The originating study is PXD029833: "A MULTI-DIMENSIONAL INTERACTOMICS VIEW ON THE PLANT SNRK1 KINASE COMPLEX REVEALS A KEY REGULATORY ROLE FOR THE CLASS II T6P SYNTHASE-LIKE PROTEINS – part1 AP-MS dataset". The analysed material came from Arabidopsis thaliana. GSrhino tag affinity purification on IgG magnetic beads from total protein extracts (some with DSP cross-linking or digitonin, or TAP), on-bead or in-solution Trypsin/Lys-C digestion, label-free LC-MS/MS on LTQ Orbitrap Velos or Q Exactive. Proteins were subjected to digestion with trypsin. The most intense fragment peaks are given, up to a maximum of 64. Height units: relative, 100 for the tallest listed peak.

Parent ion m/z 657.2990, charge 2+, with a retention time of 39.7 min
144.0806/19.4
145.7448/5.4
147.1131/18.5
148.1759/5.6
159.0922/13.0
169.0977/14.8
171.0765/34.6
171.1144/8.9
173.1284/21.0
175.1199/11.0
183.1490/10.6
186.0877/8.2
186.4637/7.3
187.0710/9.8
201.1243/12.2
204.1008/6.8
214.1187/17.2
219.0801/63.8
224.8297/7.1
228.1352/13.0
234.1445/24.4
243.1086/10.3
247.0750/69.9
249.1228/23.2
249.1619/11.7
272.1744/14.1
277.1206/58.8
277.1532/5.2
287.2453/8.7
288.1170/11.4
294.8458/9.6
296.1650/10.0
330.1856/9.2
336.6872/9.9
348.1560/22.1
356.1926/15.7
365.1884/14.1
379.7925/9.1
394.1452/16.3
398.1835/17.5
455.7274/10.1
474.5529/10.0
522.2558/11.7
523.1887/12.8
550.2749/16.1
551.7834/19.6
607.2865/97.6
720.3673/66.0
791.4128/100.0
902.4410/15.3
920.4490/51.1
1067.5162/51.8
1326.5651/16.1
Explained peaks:
y1 +K 147.11
y2 +S 234.14
y3 +M 365.19
y5 +NA 550.27
y6 +G 607.29
y7 +I 720.37
y8 +A 791.41
y9 +E 920.45
y10 +F 1067.52
b2 +DM 247.08
b3 +F 394.15
b4 +E 523.19
y3-NH3 348.16
y9-H2O 902.44
a2 219.08
internal-IG 171.11
internal-NA 186.09
internal-GNA 243.11
internal-FE-CO 249.12
internal-FE 277.12
internal-AIGN 356.19
Proposed peptides: {"DMFEAIGNAMSK": 0.99}
Formula: C55H88N14O19S2
Matched intensity: 66%
Bond coverage: 9 of 11
Protein: Probable alpha,alpha-trehalose-phosphate synthase [UDP-forming] 7 (TPS7, Q9LMI0)
Residues: 784-795
Protein's organism: Arabidopsis thaliana
Termini: one end was not made by the enzyme
Order not shown by the fragments: D1-M2, N8-A9